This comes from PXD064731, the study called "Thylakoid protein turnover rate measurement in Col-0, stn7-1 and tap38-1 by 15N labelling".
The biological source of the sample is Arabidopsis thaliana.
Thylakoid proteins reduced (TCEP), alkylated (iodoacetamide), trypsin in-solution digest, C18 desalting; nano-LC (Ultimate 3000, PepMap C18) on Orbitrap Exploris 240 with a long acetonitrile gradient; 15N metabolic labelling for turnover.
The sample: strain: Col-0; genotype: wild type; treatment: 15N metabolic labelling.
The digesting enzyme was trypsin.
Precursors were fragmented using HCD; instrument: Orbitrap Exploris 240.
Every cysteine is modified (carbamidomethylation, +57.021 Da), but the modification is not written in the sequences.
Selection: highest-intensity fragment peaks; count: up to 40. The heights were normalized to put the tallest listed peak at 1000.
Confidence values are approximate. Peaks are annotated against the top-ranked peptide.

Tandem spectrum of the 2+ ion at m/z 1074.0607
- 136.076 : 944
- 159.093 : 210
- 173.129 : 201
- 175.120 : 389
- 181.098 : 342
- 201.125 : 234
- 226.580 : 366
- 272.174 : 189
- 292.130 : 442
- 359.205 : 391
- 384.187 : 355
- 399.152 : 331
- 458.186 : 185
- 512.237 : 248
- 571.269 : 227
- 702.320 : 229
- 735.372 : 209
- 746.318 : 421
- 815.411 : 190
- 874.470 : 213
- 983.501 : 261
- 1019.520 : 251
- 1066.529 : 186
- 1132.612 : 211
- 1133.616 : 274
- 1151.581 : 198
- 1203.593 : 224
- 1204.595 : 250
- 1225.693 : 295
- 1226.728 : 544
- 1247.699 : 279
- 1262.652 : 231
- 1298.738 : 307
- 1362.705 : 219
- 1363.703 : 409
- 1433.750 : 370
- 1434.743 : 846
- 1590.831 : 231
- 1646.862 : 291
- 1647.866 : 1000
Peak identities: 175.120 [y(1) +R], 272.174 [y(2) +P], 359.205 [y(3) +S], 735.372 [y(6) +NYV], 1019.520 [y(9) +NAV], 1132.612 [y(10) +I], 1362.705 [y(12) +TE], 1433.750 [y(13) +A], 1646.862 [y(16) +GGV], 201.125 [b(2) +SL], 815.411 [y(16)-NH3++], 384.187 [b(4)-H2O], 173.129 [a(2)], 136.076 [immonium Y], 1133.616 [y(10) isotope]
Top candidate: SLNSVGGVATEINAVNYVSPR (almost certain, 99%)
Mods: none
Molecular formula: C92H151N27O32
Intensity explained: 36%
Bond coverage: 10 of 20
Source protein: Photosystem II CP43 reaction center protein (psbC, P56778)
Organism: Arabidopsis thaliana
Measured neutral mass: 2146.107 Da
Order taken from the database: S1-L2, N3-V5, G6-V8, T10-E11, N13-V15, N16-V18